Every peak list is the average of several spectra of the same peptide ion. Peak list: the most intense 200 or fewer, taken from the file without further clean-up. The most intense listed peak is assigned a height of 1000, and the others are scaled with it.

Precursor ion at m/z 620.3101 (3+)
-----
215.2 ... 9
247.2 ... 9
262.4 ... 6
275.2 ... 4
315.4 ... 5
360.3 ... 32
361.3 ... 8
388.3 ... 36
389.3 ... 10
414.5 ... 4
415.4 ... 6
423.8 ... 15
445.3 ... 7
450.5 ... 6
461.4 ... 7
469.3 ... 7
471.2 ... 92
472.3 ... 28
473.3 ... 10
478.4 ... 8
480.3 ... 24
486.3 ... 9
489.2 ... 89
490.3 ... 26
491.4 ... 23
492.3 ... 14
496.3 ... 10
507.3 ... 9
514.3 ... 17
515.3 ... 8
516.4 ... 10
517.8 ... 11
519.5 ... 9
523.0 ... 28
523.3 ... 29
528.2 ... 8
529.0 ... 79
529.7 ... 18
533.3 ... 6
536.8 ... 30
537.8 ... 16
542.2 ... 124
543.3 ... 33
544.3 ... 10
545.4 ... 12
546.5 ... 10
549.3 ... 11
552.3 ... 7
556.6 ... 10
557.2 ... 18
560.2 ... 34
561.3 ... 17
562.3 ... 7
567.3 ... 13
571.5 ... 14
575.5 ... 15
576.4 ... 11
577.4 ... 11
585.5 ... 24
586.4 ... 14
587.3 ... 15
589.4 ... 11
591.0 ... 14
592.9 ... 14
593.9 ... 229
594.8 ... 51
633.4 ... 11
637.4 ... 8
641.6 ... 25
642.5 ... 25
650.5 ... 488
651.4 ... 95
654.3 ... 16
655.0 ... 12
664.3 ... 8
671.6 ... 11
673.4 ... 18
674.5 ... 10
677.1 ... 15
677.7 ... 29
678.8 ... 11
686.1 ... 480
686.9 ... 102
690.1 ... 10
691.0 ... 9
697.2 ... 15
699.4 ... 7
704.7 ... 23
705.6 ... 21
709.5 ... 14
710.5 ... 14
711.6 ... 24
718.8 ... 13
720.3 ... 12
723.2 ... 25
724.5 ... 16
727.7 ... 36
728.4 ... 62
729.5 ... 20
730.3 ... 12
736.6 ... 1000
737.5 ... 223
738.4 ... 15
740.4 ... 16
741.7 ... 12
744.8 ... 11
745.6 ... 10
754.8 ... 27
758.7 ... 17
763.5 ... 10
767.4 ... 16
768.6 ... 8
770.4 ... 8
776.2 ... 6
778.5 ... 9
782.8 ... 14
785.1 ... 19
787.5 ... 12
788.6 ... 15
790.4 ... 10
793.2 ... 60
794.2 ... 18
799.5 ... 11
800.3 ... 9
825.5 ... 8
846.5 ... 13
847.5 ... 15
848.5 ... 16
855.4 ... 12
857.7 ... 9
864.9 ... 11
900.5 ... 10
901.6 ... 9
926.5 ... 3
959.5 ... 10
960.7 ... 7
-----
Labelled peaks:
mz,ion
480.3,y7++
536.8,y8++ +I
593.9,y9++ +N
650.5,y10++ +L
686.1,y11++ +A
736.6,y12++ +T
793.2,y13++ +I
388.3,b3+ +Q[-17.0265]YI
489.2,b4+ +T
560.2,b5+ +A
542.2,b5-H2O+
360.3,a3+
471.2,b4-H2O+ or y7-H2O++
389.3,b3+ M+1
490.3,b4+ M+1
561.3,b5+ M+1
Candidates, best first: {"Q[-17.0265]YITALNIIHYM[+15.9949]HDK": 0.99}
Formula: C85H127N21O24S
Calculated mass: 1857.9084 Da
Share of listed intensity explained: 57%
Bond coverage: 7 of 14
From protein: Formate acetyltransferase 1 (pflB, P09373)
Organism: Escherichia coli

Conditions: Taxon: Escherichia coli. The experiment used CID for fragmentation. Fragments were measured at unit resolution, so match them within 0.5 m/z.